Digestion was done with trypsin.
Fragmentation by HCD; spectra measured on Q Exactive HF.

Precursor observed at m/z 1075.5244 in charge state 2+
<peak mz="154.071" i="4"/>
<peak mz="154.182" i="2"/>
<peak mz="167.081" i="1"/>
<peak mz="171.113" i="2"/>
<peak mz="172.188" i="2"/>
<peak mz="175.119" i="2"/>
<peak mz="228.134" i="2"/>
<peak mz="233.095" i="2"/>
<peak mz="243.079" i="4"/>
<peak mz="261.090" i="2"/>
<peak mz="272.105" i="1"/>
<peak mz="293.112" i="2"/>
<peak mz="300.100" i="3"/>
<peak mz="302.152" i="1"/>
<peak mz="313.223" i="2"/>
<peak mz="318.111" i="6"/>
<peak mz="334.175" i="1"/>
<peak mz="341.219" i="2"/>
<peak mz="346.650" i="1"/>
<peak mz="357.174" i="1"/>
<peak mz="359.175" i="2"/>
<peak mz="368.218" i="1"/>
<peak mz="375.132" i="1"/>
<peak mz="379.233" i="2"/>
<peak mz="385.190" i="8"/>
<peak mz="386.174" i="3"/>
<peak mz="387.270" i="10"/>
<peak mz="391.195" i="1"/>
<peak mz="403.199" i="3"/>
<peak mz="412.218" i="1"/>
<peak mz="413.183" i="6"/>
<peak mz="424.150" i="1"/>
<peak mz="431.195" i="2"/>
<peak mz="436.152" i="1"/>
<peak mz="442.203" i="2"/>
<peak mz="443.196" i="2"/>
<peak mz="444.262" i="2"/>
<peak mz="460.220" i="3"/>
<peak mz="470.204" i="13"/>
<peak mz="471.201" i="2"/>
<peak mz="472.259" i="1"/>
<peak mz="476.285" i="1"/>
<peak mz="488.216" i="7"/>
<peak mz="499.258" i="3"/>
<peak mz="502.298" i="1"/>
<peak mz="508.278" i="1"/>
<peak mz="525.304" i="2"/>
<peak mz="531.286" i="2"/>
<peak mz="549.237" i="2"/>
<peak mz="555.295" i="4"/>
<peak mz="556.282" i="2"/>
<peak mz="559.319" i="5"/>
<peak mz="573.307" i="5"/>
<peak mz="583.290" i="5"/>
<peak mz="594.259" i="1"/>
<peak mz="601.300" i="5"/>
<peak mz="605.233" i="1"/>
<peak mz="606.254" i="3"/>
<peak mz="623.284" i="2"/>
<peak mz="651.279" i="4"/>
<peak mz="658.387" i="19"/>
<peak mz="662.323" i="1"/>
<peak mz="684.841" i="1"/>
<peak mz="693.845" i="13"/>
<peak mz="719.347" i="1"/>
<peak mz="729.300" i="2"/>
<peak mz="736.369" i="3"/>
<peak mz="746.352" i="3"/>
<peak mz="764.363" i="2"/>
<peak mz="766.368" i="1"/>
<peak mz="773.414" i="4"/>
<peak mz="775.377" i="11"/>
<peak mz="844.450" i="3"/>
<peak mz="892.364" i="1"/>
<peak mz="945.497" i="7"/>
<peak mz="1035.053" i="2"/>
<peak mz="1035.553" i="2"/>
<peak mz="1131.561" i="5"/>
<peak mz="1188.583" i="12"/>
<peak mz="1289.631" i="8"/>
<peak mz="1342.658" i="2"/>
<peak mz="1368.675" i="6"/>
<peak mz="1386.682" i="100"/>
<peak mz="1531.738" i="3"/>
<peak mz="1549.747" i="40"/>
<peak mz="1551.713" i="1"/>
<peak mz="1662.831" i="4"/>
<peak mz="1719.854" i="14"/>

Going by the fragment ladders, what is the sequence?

Precursor at m/z 1075.5244 and 2+, hence neutral mass 2149.034 Da.

y ions, from the C-terminus, starting at water plus a proton (19.018):
y1 175.119: +156.101 = R
y3 387.270: +212.151 = a gap that may be L/I + V (this step gives no order)
y4 502.298: +115.028 = D
y5 559.319: +57.021 = G
y6 658.387: +99.068 = V
y7 773.414: +115.027 = D
y8 844.450: +71.036 = A
y9 945.497: +101.047 = T
y ion 1131.561: +186.064 = a gap that may be W, or A + D, or E + G (this step gives no order)
y ion 1188.583: +57.022 = G
y ion 1289.631: +101.048 = T
y ion 1386.682: +97.051 = P
y ion 1549.747: +163.065 = Y
y ion 1662.831: +113.084 = L/I
y ion 1719.854: +57.023 = G
Taking the last y ion from MH+ leaves 430.19 = residues left unassigned

For the b series, read from the N-terminus and start from a proton (1.007):
b2 261.090: +260.083 = a gap that may be E + M (this step gives no order)
b3 318.111: +57.021 = G
b4 431.195: +113.084 = L/I
b5 488.216: +57.021 = G
b6 601.300: +113.084 = L/I
b7 764.363: +163.063 = Y

These singly charged ions give only part of the sequence: [260.083 Da]GLGLYPTG[186.064 Da]TADVGD[212.151 Da]R. L = Leu or Ile.

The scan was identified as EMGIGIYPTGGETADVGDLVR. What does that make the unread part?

EM accounts for the 260.083 gap (calc. 260.083).
GE accounts for the 186.064 gap (calc. 186.064).
LV accounts for the 212.151 gap (calc. 212.152).
Peptide mass: 2149.036 Da (calculated).

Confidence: 99%
Peak labels:
y1 175.119
y3 387.270
y4 502.298
y5 559.319
y6 658.387
y7 773.414
y8 844.450
y9 945.497
y11 1131.561
y12 1188.583
y13 1289.631
y14 1386.682
y14++ 693.845
y15 1549.747
y15++ 775.377
y16 1662.831
y17 1719.854
b2 261.090
b3 318.111
b4 431.195
b5 488.216
b6 601.300
b7 764.363
y14-H2O 1368.675
y14-H2O++ 684.841
y15-H2O 1531.738
y15-H2O++ 766.368
b2-H2O 243.079
b3-H2O 300.100
b4-H2O 413.183
b5-H2O 470.204
b6-H2O 583.290
b7-H2O 746.352
a2 233.095
a4 403.199
a5 460.220
a6 573.307
a7 736.369
int(GI) 171.113
int(GIG) 228.134
int(MGI) 302.152
int(GIY) 334.175
int(GIGI) 341.219
int(MGIG) 359.175